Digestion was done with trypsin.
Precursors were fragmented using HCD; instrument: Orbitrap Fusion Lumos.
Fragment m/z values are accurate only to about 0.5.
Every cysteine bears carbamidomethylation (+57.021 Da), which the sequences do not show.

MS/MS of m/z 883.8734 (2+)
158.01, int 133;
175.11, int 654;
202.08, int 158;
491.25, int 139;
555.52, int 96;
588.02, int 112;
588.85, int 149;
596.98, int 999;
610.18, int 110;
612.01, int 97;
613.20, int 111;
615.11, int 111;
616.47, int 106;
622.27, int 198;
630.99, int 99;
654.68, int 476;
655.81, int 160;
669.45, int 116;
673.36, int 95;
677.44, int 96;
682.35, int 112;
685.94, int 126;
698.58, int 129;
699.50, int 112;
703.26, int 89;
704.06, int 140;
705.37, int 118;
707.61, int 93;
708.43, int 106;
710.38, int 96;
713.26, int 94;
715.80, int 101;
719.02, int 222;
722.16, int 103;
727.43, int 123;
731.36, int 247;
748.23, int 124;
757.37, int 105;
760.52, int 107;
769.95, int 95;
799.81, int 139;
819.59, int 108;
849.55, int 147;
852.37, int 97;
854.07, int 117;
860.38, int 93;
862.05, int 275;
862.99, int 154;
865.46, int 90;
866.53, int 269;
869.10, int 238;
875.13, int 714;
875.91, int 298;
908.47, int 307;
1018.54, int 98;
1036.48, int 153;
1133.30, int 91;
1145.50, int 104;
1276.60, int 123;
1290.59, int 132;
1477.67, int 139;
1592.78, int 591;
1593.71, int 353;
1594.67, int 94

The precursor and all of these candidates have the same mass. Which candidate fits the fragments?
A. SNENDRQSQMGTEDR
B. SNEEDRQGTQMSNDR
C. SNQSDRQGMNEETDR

SNEEDRQGTQMSNDR, labeled B.

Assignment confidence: firm, 99%
Matched peaks:
175.11 → y1
202.08 → b2
491.25 → y4
596.98 → y10++
622.27 → y5
654.68 → y11++
682.35 → b12++
703.26 → a6
713.26 → b6-H2O
719.02 → y12++
731.36 → b6
875.13 → prec-H2O++
908.47 → y8
1036.48 → y9
1145.50 → b10
1276.60 → b11
1290.59 → y11-NH3
1477.67 → b13
1592.78 → b14
1593.71 → b14 13C